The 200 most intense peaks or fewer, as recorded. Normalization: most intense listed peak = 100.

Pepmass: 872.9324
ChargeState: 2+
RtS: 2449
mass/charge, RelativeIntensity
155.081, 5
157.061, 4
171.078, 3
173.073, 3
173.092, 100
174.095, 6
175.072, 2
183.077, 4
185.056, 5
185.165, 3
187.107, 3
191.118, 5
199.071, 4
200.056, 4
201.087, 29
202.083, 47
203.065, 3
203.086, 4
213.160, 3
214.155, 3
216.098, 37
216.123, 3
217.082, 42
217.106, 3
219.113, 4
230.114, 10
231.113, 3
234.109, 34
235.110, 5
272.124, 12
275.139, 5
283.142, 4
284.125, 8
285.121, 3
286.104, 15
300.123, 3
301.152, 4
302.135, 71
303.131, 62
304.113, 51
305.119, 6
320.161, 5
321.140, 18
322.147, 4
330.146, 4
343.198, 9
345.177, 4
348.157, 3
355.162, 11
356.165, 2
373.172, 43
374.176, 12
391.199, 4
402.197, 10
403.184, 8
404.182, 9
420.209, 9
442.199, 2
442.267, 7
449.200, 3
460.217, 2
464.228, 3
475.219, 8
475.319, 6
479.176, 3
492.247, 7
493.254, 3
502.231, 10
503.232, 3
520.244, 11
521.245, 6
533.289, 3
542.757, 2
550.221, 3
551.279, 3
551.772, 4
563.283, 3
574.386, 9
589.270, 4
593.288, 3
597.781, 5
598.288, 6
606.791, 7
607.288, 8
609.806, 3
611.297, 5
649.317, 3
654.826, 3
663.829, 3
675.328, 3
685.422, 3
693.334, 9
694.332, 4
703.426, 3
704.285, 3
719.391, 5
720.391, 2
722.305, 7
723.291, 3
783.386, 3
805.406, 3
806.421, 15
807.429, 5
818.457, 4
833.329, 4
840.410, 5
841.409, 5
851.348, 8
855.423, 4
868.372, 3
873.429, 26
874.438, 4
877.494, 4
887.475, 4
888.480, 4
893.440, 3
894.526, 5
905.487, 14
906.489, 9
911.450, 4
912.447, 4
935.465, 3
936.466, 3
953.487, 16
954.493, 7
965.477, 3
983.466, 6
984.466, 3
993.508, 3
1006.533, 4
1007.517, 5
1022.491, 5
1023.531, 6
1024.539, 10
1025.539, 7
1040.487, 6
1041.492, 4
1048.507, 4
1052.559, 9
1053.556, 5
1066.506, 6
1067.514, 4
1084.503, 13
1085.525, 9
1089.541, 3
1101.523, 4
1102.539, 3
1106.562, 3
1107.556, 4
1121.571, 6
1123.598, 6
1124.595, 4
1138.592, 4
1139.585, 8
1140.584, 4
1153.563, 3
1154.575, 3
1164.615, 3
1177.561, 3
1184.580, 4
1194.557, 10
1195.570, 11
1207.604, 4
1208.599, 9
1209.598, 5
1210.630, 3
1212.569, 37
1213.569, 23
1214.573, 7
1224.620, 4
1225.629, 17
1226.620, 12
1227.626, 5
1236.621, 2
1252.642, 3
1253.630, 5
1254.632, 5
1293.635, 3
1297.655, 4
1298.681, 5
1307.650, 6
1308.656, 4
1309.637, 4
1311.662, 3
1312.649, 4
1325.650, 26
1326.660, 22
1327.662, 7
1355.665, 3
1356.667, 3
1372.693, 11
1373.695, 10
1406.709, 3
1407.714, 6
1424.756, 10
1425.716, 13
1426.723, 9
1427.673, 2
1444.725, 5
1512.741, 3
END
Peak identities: b2 at 173.092, b3 at 302.135, y3-H2O at 303.131, y3-NH3 at 304.113, internal-SN at 202.083, b4 at 373.172, y2-NH3 at 217.082, b11 at 1212.569, y2-H2O at 216.098, y2 at 234.109, internal-AE at 201.087, b12 at 1325.650, b11 isotope at 1213.569, b12 isotope at 1326.660, y3 at 321.140, y11 at 1225.629, b10 at 1084.503, y13-H2O at 1425.716, b4 isotope at 374.176, internal-AEA at 272.124, b5 at 520.244, b4-H2O at 355.162, b11-H2O isotope at 1195.570, y12 at 1372.693, b11-H2O at 1194.557, b5-H2O at 502.231, internal-TQ at 230.114, y12 isotope at 1373.695, y4-H2O at 402.197, y11-NH3 at 1208.599, y13-H2O isotope at 1426.723, internal-TQI at 343.198, y4 at 420.209, y4-NH3 at 403.184, b3-H2O at 284.125, b8 at 851.348, b11++ isotope at 607.288, b11++ at 606.791, b12 2nd isotope at 1327.662, b7 at 722.305, internal-TQIV at 442.267, a5 at 492.247, b11 2nd isotope at 1214.573, b10-H2O at 1066.506, b2 isotope at 174.095, b12-H2O at 1307.650, b5 isotope at 521.245, y10-NH3 at 1121.571, y3-NH3 isotope at 305.119, b11-H2O++ isotope at 598.288, b13-NH3 at 1407.714, b9 at 983.466, internal-K[Label:2H(4)]TQI at 475.319, internal-FS at 235.110, internal-AF-CO at 191.118, y8 at 894.526, b11-H2O++ at 597.781, b2-H2O at 155.081, internal-SD-H2O at 185.056, y11-NH3 isotope at 1209.598, internal-AF at 219.113, a4 at 345.177, y3 isotope at 322.147, y10 at 1138.592, b12-H2O isotope at 1308.656, a12 at 1297.655, a11 at 1184.580, y9-NH3 at 1006.533, y11-H2O at 1207.604, internal-EAF-H2O at 330.146, y8-NH3 at 877.494, internal-SN isotope at 203.086, internal-VSN at 301.152, b8-H2O at 833.329, b6-H2O at 589.270, internal-VSN-H2O at 283.142, b10-H2O isotope at 1067.514, internal-AE-H2O at 183.077, b13-H2O at 1406.709, internal-EAF at 348.157, internal-FSDE at 479.176, internal-IV at 213.160, internal-SD at 203.065, b9 isotope at 984.466, y12-NH3 isotope at 1356.667, internal-SDEK[Label:2H(4)] at 464.228, internal-VS at 187.107, y12-NH3 at 1355.665, internal-IV-CO at 185.165, b5-H2O isotope at 503.232, a5 isotope at 493.254, b12-NH3++ at 654.826, b7-H2O at 704.285, y5 at 533.289, b4-H2O isotope at 356.165, internal-SD-CO at 175.072, b10++ at 542.757
Call: TAEAFSDEK[Label:2H(4)]TQIVSNT
Conf.: 99%
Formula: C73H113[2H]4N19O30
Mass error: +2.2 ppm
Intensity explained: 69%
Bonds covered: 13 of 15
Neutral mass: 1743.850 Da
Residues whose order the peaks leave open: T1-A2, N15-T16

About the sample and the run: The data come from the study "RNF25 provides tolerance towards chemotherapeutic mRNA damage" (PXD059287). This sample is of Homo sapiens origin. The sample: strain: HAP1; material: cells; dose: 5 µM; time: 4 hours; extract: diGly (ubiquitin remnant) peptide enrichment. Protein cleavage by trypsin. Instrument used: Q Exactive Plus. Fragmentation used: HCD.